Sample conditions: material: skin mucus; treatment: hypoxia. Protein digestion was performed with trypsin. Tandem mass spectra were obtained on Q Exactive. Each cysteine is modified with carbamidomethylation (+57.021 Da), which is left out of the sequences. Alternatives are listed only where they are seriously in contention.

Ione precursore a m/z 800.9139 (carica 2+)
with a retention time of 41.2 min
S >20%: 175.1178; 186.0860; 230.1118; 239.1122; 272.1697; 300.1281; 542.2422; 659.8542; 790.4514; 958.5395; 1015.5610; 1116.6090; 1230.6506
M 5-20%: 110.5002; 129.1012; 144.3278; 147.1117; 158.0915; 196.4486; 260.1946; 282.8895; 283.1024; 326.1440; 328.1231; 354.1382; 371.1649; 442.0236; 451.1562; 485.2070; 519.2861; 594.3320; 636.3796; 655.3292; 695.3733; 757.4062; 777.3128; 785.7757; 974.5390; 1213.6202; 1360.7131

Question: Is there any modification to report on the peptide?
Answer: None to report.

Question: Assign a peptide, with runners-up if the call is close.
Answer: ANNANTGPAPGPGPIPR (confidence 0.99)

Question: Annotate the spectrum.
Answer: 158.0915 is a2; 175.1178 is y1; 186.0860 is b2; 272.1697 is y2; 283.1024 is b3-NH3; 300.1281 is b3; 354.1382 is b4-NH3; 371.1649 is b4; 485.2070 is b5; 519.2861 is PGPGPI internal; 636.3796 is y6; 790.4514 is y8; 958.5395 is y10; 1015.5610 is y11; 1116.6090 is y12; 1213.6202 is y13-NH3; 1230.6506 is y13

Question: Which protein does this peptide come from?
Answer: Si:ch211-76l23.4 (A0A671X6P1), residues 133 to 149.

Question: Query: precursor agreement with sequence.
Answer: The calculated m/z is 800.9132, so the error is +0.9 ppm.

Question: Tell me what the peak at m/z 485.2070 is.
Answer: m/z 485.2070: b5, the first 5 residues (ANNAN), charge 1+.